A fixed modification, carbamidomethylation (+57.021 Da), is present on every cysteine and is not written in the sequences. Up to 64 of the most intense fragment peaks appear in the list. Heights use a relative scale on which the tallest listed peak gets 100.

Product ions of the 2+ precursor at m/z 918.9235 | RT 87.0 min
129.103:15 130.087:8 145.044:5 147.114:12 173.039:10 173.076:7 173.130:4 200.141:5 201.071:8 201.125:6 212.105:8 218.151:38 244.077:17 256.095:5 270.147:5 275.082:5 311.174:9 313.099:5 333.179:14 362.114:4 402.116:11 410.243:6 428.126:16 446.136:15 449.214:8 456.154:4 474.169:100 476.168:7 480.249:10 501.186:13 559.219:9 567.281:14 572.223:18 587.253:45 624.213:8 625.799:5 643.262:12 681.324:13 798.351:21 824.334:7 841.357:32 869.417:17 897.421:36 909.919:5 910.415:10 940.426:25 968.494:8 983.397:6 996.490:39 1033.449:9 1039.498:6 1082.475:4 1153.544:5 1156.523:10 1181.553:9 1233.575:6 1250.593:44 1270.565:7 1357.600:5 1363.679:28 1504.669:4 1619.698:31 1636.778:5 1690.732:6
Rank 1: M[Oxidation]AASD[Dehydrated]LPNVVCNSFDAK
Chance of being right: 35%
Alternatives: M[Oxidation]AAS[Dehydrated]DLPNVVCNSFDAK [25%]; something unlisted [40%]
The fragments leave the site open.
Precursor neutral mass: 1835.832 Da
Interpreted peaks (top candidate):
129.103 → y1-H2O
130.087 → y1-NH3
147.114 → y1
200.141 → y2-H2O
201.071 → b2-H2O
201.125 → y2-NH3
212.105 → internal PN
218.151 → y2
256.095 → internal ASD[Dehydrated]
275.082 → internal CN
311.174 → internal PNV
333.179 → y3
362.114 → internal CNS
410.243 → internal PNVV
456.154 → b5-H2O
474.169 → b5
480.249 → y4
567.281 → y5
587.253 → b6
625.799 → y11++
681.324 → y6
798.351 → b8
824.334 → y7-NH3
841.357 → y7
897.421 → b9
909.919 → parent-H2O++
910.415 → parent-NH3++
940.426 → y8
968.494 → a10
996.490 → b10
1039.498 → y9
1153.544 → y10
1156.523 → b11
1233.575 → y11-NH3
1250.593 → y11
1270.565 → b12
1357.600 → b13
1363.679 → y12
1504.669 → b14
1619.698 → b15
1690.732 → b16

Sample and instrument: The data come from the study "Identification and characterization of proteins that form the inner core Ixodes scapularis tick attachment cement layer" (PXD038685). Species listed for the study: Ixodes scapularis and Oryctolagus cuniculus. Conditions of this sample: extract: urea protein extract, trypsin digest. Enzyme: trypsin. What were the spectra measured on? Q Exactive HF.